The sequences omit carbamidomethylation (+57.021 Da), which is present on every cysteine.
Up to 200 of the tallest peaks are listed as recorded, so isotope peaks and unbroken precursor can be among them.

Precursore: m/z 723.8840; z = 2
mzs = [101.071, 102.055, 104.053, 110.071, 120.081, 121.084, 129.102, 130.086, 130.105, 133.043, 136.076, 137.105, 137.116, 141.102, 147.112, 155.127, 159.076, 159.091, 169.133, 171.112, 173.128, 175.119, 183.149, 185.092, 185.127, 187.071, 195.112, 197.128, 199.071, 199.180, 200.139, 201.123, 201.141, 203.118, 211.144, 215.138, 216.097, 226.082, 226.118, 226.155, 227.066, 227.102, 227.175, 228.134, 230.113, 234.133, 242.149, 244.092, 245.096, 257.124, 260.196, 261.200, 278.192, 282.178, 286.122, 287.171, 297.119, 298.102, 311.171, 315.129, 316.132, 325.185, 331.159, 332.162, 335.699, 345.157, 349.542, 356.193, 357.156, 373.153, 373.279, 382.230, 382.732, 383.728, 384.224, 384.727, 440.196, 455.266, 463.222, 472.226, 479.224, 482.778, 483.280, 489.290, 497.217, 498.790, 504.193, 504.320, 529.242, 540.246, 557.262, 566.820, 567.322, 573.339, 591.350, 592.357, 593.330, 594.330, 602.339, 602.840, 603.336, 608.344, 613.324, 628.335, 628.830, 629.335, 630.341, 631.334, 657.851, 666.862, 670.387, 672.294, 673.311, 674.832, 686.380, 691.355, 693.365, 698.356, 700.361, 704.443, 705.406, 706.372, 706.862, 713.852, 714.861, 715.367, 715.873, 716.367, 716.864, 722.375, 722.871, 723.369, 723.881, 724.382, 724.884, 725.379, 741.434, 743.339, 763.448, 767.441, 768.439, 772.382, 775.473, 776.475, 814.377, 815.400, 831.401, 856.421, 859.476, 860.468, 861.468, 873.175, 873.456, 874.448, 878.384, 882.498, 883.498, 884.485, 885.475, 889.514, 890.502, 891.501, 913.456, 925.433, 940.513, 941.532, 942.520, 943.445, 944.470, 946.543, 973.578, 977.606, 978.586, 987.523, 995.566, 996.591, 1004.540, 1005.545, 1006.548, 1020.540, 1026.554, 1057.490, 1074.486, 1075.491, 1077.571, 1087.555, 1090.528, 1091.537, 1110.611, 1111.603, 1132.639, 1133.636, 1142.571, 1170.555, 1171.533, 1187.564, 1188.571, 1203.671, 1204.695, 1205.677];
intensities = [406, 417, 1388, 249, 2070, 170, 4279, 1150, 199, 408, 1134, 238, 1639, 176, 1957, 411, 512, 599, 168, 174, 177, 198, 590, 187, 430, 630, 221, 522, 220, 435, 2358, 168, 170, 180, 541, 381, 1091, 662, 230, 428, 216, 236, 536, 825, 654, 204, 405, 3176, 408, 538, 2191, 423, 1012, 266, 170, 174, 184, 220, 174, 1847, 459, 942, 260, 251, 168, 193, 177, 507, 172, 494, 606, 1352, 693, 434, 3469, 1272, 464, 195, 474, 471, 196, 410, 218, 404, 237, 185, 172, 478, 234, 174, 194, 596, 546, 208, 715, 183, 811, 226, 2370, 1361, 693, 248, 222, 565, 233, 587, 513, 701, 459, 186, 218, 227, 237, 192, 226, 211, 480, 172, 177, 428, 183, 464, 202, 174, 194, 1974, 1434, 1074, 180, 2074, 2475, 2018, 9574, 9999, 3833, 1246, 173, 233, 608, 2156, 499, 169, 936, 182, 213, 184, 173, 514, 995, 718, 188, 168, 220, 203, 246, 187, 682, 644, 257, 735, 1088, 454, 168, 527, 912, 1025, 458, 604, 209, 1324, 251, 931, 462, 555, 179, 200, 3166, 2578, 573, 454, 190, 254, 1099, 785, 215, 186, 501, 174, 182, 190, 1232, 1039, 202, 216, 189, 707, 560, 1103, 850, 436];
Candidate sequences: {"NEAKNDALSMIIK": "99%"}
Modifications: none | Calculated monoisotopic mass: 1445.7548 Da | Precursor mass error: -0.9 ppm | Matched intensity: 57% | Precursor neutral mass: 1445.753 Da | Residues whose order the peaks leave open: none
Ion assignments: E immonium = 102.06; M immonium = 104.05; y1-H2O = 129.10; y1-NH3 = 130.09; y1-H2O 13C = 130.11; y1 = 147.11; int DA-CO = 159.08; int LS-CO = 173.13; int AL = 185.13; int DA = 187.07; int II-CO = 199.18; int AK = 200.14; int LS = 201.12; int AK 13C = 201.14; a2 = 216.10; b2-H2O = 226.08; b2-NH3 = 227.07; int II = 227.18; b2 = 244.09; b2 13C = 245.10; y2 = 260.20; y2 13C = 261.20; b3-H2O = 297.12; b3-NH3 = 298.10; b3 = 315.13; b3 13C = 316.13; int LSM = 332.16; y3 = 373.28; b9-H2O++ = 463.22; b9++ = 472.23; y4 = 504.32; b5-NH3 = 540.25; b5 = 557.26; y10++ = 566.82; y10++ 13C = 567.32; y5-H2O = 573.34; y5 = 591.35; y5 13C = 592.36; y11-H2O++ = 593.33; y11++ = 602.34; y11++ 13C = 602.84; y11++ 13C2 = 603.34; y12-H2O++ = 657.85; y12++ = 666.86; b6 = 672.29; y6 = 704.44; parent-NH3++ = 715.37; parent-NH3++ 13C = 715.87; parent++ = 723.88; parent++ 13C = 724.38; parent++ 13C2 = 724.88; parent++ 13C3 = 725.38; b7 = 743.34; y7 = 775.47; y7 13C = 776.48; b8 = 856.42; y8 = 890.50; y8 13C = 891.50; b9-H2O = 925.43; b9 = 943.45; y9-NH3 = 987.52; y9 = 1004.54; y9 13C = 1005.55; y9 13C2 = 1006.55; b10 = 1074.49; b10 13C = 1075.49; y10 = 1132.64; y10 13C = 1133.64; b11-NH3 = 1170.56; b11 = 1187.56; b11 13C = 1188.57; y11 = 1203.67

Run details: Material from Homo sapiens was analysed. Experimental condition: extract: whole proteome; method: triplex SILAC (light/medium/heavy), basic reversed-phase fractionation, Q Exactive; silac mix: light lenalidomide 1 uM, medium lenalidomide 10 uM, heavy DMSO; fraction: 06. Digestion: trypsin. Precursor fragmentation: HCD.